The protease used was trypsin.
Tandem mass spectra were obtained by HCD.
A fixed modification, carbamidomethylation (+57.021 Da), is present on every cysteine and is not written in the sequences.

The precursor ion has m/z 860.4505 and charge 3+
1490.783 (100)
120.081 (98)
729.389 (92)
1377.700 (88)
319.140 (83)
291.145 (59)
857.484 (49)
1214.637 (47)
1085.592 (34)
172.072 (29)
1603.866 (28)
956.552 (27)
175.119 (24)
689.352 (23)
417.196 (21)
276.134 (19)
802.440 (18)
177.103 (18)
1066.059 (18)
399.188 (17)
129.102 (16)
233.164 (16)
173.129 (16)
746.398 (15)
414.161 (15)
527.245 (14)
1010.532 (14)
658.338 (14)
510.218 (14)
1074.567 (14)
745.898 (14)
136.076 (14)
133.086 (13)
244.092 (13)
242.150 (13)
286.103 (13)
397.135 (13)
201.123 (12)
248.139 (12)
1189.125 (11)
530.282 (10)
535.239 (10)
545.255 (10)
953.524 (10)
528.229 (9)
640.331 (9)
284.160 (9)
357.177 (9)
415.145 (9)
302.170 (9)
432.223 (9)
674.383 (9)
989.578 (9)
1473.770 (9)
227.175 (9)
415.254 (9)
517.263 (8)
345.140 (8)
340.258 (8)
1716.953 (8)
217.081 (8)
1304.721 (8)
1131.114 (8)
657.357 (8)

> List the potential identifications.
(carb)-AGFIQDTSLILYEEVKPNLTER (confidence 0.99)

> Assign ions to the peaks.
y1 175.119
y6 729.389
y7 857.484
y8 956.552
y9 1085.592
y10 1214.637
y11 1377.700
y11^2 689.352
y12 1490.783
y12^2 745.898
y13 1603.866
y13^2 802.440
y14 1716.953
y17^2 1010.532
y18^2 1074.567
y19^2 1131.114
b2 172.072
b3 319.140
b4 432.223
y12-NH3 1473.770
a3 291.145
SL-CO internal 173.129
SL internal 201.123
DT internal 217.081
LI internal 227.175
IQ internal 242.150
QD internal 244.092
TSL-H2O internal 284.160
TSL internal 302.170
LIL internal 340.258
QDT internal 345.140
IQD internal 357.177
TSLI internal 415.254
DTSL internal 417.196
LYEE internal 535.239
imm(F) 120.081
imm(Y) 136.076
y12^2+i 746.398

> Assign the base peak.
m/z 1490.783 is identified as y12, representing the last 12 residues (LYEEVKPNLTER), charge 1+.

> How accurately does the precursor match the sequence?
Theoretical m/z = 860.4499, thus error = +0.7 ppm.

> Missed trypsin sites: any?
Missed cleavages: none.